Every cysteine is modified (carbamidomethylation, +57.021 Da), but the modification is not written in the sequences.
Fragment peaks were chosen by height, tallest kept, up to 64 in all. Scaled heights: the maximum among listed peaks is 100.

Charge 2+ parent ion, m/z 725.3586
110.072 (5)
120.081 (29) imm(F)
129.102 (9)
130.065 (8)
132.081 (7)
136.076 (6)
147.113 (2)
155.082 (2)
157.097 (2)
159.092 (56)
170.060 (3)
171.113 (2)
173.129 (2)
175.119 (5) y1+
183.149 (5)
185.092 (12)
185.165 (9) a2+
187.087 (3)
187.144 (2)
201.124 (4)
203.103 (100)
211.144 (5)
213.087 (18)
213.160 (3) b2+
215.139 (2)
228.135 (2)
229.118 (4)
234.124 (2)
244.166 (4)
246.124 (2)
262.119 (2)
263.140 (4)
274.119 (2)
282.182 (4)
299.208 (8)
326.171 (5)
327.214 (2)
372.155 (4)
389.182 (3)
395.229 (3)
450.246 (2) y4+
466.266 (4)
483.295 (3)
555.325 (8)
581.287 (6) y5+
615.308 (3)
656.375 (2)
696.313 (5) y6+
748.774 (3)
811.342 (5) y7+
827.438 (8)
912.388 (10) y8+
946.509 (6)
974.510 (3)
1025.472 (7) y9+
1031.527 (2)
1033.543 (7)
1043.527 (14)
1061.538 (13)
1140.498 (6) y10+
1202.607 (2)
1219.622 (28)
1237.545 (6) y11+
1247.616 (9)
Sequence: VLPDLTDDMAGFR (prob. 99%)
Modified residues: none
Calculated monoisotopic mass: 1448.6970 Da
Explained intensity: 18%
Backbone bonds with an ion: 9 of 12
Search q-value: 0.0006
Observed mass: 1448.703 Da
Residues the ladder does not order: V1-L2, A10-F12

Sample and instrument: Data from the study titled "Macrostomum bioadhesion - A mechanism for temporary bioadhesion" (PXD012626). Source species: Macrostomum lignano. Sample conditions: strain: DV1. The protease used was trypsin. Instrument: Q Exactive (fragmentation by HCD).